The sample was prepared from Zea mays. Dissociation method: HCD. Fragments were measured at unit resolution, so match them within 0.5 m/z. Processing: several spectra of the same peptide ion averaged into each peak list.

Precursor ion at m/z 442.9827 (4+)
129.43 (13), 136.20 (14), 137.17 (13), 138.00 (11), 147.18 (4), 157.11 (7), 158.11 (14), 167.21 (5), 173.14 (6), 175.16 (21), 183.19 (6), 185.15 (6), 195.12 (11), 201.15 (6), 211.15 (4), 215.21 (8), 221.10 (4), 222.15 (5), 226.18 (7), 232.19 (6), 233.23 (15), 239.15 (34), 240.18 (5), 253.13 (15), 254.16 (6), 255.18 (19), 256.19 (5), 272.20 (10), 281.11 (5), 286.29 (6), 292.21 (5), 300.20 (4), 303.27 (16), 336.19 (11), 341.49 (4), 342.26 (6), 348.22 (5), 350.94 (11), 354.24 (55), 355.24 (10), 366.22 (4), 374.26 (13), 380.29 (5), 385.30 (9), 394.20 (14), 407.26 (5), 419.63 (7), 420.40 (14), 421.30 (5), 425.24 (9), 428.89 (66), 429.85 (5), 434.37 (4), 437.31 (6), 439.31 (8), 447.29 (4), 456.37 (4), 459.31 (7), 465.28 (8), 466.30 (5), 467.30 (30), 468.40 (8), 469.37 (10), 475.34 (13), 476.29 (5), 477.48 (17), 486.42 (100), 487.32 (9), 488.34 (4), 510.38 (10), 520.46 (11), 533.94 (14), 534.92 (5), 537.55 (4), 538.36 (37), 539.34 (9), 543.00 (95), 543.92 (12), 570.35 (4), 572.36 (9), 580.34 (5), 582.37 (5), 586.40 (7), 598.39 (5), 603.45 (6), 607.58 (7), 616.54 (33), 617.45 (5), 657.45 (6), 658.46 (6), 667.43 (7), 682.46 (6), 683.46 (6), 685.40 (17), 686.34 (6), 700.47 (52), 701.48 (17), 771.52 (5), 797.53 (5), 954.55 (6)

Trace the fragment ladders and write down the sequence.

A precursor at m/z 442.9827 with charge 4+ means a neutral mass of 1767.902 Da.

Start at 19.018 (water plus a proton) and follow the y series from the C-terminus:
y1 175.16: +156.14 = R
y2 232.19: +57.03 = G
y3 303.27: +71.08 = A
y4 374.26: +70.99 = A
y5 475.34: +101.08 = T
y6 603.45: +128.11 = K/Q
y7 700.47: +97.02 = P
Gap between the last y ion and the whole peptide (MH+): 1068.44 = an open gap

The b series is read from the N-terminus and starts from a proton (1.007):
b2 239.15: +238.14 = a gap (could be H + T, in either order)
b3 354.24: +115.09 = D
b4 467.30: +113.06 = L/I
b5 538.36: +71.06 = A
b6 685.40: +147.04 = F

Given the precursor mass, the b ion at 685.40 and the y ion at 700.47 break bonds that are 384.05 apart: an open gap

Reading, N- to C-terminus: (238.14 Da)DLAF(384.05 Da)P(K/Q)TAAGR (unresolved stretches are given as masses). Read L as L or I.

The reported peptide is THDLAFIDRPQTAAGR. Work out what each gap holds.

TH weighs 238.107, for the gap of 238.14.
IDR weighs 384.212, for the gap of 384.05.
Peptide mass: 1767.902 Da (calculated).

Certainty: high
Fragment assignments: y1+ = 175.16, a2+ = 211.15, y2-NH3+ = 215.21, y2+ = 232.19, b2+ = 239.15, y3+ = 303.27, b3-H2O+ = 336.19, y7++ = 350.94, b3+ = 354.24, b3+ iso1 = 355.24, y4+ = 374.26, y8++ = 428.89, a4+ = 439.31, b4+ = 467.30, b4+ iso1 = 468.40, y5+ = 475.34, y5+ iso1 = 476.29, y9-H2O++ = 477.48, y9++ = 486.42, a5+ = 510.38, y10-H2O++ = 533.94, b5+ = 538.36, b5+ iso1 = 539.34, y10++ = 543.00, y6-NH3+ = 586.40, y6+ = 603.45, y11++ = 616.54, b6-H2O+ = 667.43, y7-H2O+ = 682.46, y7-NH3+ = 683.46, b6+ = 685.40, b6+ iso1 = 686.34, y7+ = 700.47, y7+ iso1 = 701.48